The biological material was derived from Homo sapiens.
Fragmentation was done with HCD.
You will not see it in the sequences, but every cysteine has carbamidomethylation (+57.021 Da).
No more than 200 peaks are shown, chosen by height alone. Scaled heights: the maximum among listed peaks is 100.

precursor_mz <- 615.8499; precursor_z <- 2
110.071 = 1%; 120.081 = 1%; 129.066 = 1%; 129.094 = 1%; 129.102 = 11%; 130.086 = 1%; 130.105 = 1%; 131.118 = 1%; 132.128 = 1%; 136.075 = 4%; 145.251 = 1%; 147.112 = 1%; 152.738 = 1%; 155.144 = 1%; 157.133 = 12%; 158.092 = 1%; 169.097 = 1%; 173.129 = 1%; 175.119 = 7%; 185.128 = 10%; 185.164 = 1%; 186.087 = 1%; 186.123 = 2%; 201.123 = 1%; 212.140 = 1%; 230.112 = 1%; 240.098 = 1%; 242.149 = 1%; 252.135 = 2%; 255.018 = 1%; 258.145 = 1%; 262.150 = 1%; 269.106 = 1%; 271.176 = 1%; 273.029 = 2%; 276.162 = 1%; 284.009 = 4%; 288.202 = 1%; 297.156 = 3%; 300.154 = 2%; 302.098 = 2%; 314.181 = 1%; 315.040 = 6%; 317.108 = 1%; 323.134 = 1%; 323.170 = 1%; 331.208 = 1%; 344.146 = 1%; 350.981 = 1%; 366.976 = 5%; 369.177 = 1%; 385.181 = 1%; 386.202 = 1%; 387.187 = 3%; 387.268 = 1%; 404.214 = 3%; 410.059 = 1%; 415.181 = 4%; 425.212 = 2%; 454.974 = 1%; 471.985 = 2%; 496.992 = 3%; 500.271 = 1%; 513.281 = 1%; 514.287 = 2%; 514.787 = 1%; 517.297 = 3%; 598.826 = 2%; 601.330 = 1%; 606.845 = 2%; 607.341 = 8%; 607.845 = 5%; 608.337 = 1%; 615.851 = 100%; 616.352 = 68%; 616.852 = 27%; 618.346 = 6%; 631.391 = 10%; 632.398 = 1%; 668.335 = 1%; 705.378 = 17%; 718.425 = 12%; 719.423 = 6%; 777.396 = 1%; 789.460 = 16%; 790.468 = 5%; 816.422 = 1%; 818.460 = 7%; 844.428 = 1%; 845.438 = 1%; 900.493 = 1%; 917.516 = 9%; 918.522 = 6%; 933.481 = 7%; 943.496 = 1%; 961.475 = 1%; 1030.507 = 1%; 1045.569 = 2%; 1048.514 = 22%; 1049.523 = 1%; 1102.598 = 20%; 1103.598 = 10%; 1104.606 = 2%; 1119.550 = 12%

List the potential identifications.
KGQQASPFVLR
Reliability: very high

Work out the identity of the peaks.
[(175.119, "y1"), (288.202, "y2"), (387.268, "y3"), (631.391, "y5"), (718.425, "y6"), (789.460, "y7"), (917.516, "y8"), (1045.569, "y9"), (1102.598, "y10"), (186.123, "b2"), (314.181, "b3"), (513.281, "b5"), (844.428, "b8"), (943.496, "b9"), (158.092, "y1-NH3"), (271.176, "y2-NH3"), (900.493, "y8-NH3"), (514.287, "y9-H2O++"), (169.097, "b2-NH3"), (297.156, "b3-NH3"), (425.212, "b4-NH3"), (606.845, "prec-H2O++"), (607.341, "prec-NH3++"), (615.851, "prec++"), (385.181, "int. GQQA"), (120.081, "imm. F"), (514.787, "y9-H2O++ M+1"), (607.845, "prec-NH3++ M+1"), (616.352, "prec++ M+1"), (616.852, "prec++ M+2"), (632.398, "y5 M+1"), (719.423, "y6 M+1"), (790.468, "y7 M+1"), (918.522, "y8 M+1"), (1103.598, "y10 M+1"), (1104.606, "y10 M+2")]

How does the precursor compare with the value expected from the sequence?
Since the calculated m/z is 615.8513, the error works out to -2.3 ppm.

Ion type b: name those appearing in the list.
b2, b3, b5, b8 and b9.

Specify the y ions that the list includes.
y1, y2, y3, y5, y6, y7, y8, y9 and y10.

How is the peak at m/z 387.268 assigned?
At m/z 387.268: y3, corresponding to the last 3 residues (VLR), charge 1+.